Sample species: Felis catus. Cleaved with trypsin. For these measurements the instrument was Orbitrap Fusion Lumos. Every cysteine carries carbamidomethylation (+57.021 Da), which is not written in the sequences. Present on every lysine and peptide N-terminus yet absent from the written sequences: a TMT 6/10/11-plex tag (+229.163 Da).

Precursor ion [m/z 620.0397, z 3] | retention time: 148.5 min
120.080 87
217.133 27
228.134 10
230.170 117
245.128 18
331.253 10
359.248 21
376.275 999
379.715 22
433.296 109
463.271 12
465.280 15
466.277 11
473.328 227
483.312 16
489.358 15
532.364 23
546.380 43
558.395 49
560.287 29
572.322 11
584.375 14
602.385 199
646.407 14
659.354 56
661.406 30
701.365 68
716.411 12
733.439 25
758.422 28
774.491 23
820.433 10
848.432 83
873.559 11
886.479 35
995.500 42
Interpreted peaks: 376.28 (y1); 489.36 (y2); 546.38 (y3); 661.41 (y4); 774.49 (y5); 873.56 (y6); 560.29 (b3); 659.35 (b4); 758.42 (b5); 886.48 (b6); 359.25 (y1-NH3); 228.13 (internal QV); 230.17 (intact tag)
Ranking: {"DSQVVQVVLDGLK": 0.99}
Modified residues: only the fixed ones | Molecular formula: C77[13C]8H146N18[15N]2O25 | Calculated mass: 1857.0977 Da | Explained intensity: 56% | Bonds covered: 10 of 12 | Residues the ladder does not order: D1-Q3